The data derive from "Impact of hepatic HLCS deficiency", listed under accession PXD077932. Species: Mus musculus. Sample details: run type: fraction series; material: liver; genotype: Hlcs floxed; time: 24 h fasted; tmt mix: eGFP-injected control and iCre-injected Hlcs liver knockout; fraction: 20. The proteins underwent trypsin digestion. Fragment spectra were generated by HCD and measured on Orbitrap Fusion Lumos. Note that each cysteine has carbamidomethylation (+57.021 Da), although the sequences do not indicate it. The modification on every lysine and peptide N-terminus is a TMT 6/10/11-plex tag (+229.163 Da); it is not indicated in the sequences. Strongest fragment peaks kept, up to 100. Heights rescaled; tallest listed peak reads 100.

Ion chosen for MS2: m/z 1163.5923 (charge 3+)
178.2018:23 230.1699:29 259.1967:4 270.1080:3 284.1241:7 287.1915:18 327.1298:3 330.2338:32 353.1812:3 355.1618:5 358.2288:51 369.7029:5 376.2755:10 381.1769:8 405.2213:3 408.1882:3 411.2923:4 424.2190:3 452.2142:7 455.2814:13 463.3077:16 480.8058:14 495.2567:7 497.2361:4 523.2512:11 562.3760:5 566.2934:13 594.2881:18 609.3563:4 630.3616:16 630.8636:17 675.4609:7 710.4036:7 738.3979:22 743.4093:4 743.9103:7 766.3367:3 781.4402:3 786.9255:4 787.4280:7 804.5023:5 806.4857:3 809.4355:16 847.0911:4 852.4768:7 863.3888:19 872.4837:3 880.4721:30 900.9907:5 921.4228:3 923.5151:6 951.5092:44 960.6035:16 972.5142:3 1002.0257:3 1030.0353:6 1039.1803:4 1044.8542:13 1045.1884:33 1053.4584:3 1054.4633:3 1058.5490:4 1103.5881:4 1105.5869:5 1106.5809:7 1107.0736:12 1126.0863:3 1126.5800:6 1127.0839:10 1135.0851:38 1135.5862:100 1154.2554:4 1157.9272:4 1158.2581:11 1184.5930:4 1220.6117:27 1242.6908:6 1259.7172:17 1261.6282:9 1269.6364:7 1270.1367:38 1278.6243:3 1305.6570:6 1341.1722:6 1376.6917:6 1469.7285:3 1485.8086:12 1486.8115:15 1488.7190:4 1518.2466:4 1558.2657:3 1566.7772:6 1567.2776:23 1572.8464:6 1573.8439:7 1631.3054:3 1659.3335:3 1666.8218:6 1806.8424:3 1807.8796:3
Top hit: GAPPGEAAAPGDGPGGGGSGGLSPEPSDRELVSK
Assignment confidence: 99%
Modified residues: only the fixed ones | Calculated mass: 3487.7585 Da | Precursor mass error: -1.0 ppm | Explained intensity: 70% | Backbone bonds with an ion: 22 of 33 | Protein match: Starch-binding domain-containing protein 1 (Stbd1, Q8C7E7) | Protein's organism: Mus musculus
Peak labels: tag ion = 230.17 | a1 = 259.20 | internal-PGD = 270.11 | internal-PGE = 284.12 | b1 = 287.19 | internal-PGDG = 327.13 | a2 = 330.23 | internal-PGEA = 355.16 | b2 = 358.23 | y1 = 376.28 | internal-PPGE = 381.18 | internal-PPGEA = 452.21 | b3 = 455.28 | y2 = 463.31 | y6++ = 480.81 | internal-PGEAAA = 497.24 | internal-PPGEAA = 523.25 | y3 = 562.38 | b5 = 609.36 | y9++ = 630.36 | y9++ isotope = 630.86 | y4 = 675.46 | a6 = 710.40 | b6 = 738.40 | y11++ = 743.41 | y11++ isotope = 743.91 | a7 = 781.44 | y12++ = 786.93 | y12++ isotope = 787.43 | y5 = 804.50 | b7 = 809.44 | a8 = 852.48 | b8 = 880.47 | a9 = 923.52 | b9 = 951.51 | y6 = 960.60 | y17++ = 972.51 | b11 = 1105.59 | y21++ = 1106.58 | y21++ isotope = 1107.07 | y22-H2O++ = 1126.09 | y22-NH3++ = 1126.58 | y22-NH3++ isotope = 1127.08 | y22++ = 1135.09 | y22++ isotope = 1135.59 | parent-NH3+++ = 1157.93 | parent-NH3+++ isotope = 1158.26 | b12 = 1220.61 | y9-NH3 = 1242.69 | y9 = 1259.72 | y25++ = 1269.64 | y11 = 1485.81 | y11 isotope = 1486.81 | b16 = 1488.72 | y12 = 1572.85 | y12 isotope = 1573.84